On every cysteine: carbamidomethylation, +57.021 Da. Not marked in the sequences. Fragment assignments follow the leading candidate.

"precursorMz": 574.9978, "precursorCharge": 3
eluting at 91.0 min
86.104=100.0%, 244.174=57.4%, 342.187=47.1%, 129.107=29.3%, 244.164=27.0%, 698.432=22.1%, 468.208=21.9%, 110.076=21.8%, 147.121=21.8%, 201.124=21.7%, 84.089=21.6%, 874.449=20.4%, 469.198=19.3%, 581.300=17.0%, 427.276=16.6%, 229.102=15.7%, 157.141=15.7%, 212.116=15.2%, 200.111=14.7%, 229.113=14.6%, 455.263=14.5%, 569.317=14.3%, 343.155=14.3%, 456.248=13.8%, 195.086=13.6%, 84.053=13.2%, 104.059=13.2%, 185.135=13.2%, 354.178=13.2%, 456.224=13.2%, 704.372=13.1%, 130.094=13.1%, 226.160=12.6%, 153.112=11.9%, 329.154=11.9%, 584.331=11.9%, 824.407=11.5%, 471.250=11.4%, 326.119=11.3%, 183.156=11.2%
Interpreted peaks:
ion	m/z
y2 +PK	244.164
y6	698.432
b2 +LA	185.135
b8^2	456.248
y5-17	584.331
precursor-17^3	569.317
Likeliest peptide: LAQELDIKNPMLLPK 90%
Theoretical neutral mass: 1721.9750 Da; Cleavages seen: 4 of 14; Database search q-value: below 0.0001; Species: Helicobacter pylori; Stretches of unproven order: L1-A2, Q3-K8, P10-L13, P14-K15

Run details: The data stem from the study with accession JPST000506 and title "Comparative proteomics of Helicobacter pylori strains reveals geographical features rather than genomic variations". Sample details: organism: Helicobacter pylori. Proteolytic enzyme: trypsin.